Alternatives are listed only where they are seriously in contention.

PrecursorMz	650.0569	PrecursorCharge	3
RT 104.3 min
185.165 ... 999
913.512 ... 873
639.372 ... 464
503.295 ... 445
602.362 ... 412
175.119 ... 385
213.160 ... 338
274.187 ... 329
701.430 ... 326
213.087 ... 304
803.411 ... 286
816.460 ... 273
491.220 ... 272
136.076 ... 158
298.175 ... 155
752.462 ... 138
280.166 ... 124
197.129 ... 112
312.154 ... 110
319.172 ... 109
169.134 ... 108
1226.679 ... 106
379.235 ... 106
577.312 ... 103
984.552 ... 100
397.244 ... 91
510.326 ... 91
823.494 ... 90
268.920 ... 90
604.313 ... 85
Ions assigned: 175.119 is y1 +R, 274.187 is y2 +V, 503.295 is y4 +TQ, 602.362 is y5 +V, 701.430 is y6 +V, 816.460 is y7 +N[Deamidated], 913.512 is y8 +P, 984.552 is y9 +A, 1226.679 is y11 +EL, 213.160 is b2 +LV, 510.326 is b5 +PVT, 185.165 is a2, 169.134 is internal VP-CO, 197.129 is internal VP, 213.087 is internal PN[Deamidated], 280.166 is internal PVT-H2O, 298.175 is internal PVT, 312.154 is internal PN[Deamidated]V, 397.244 is internal VPVT, 639.372 is internal PVTVIE
Proposed sequence: LVPVTVIELAPN[Deamidated]VVTQVR [99%]
PTMs: deamidation on N12; Chemical formula: C89H154N22O26; Precursor error: +4.3 ppm; Explained intensity: 81%; Backbone bonds with an ion: 11 of 17; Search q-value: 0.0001; Observed mass: 1947.149 Da

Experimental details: The sample originates from Microbacterium sp. The protease used was trypsin. MS instrument: Q Exactive HF.